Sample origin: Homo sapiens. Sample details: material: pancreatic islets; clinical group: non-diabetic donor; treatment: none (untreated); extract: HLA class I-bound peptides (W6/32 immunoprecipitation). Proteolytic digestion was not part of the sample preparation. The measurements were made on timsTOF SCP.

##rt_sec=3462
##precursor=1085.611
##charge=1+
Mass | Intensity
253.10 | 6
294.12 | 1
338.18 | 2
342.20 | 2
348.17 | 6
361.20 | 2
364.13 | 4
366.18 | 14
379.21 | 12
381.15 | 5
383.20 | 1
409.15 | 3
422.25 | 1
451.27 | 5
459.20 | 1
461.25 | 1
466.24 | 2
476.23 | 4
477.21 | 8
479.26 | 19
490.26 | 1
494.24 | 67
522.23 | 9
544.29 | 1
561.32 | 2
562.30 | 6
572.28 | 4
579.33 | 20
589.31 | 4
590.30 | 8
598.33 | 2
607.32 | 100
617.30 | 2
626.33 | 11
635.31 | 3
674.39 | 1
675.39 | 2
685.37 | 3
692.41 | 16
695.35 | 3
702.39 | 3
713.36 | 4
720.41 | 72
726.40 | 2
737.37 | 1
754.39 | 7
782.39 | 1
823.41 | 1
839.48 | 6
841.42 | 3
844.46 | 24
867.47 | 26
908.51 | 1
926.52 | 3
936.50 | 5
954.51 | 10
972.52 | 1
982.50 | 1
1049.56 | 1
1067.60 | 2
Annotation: {"844.46": "y7", "972.52": "y8", "379.21": "b3", "494.24": "b4", "607.32": "b5", "720.41": "b6", "867.47": "b7", "954.51": "b8", "476.23": "b4-H2O", "477.21": "b4-NH3", "589.31": "b5-H2O", "590.30": "b5-NH3", "936.50": "b8-H2O", "466.24": "a4", "579.33": "a5", "692.41": "a6", "839.48": "a7", "926.52": "a8", "1067.60": "precursor-H2O", "253.10": "int HD", "342.20": "int DLI", "366.18": "int HDL", "381.15": "int QHD", "479.26": "int HDLI"}
First choice: IQHDLIFSL
ID confidence: high
Elemental formula: C51H80N12O14; Calculated mass: 1084.5917 Da; Explained intensity: 81%; From protein: Hypoxia-inducible factor 1-alpha (HIF1A, Q16665); Location: 346-354; Species: Homo sapiens; Measured neutral mass: 1084.604 Da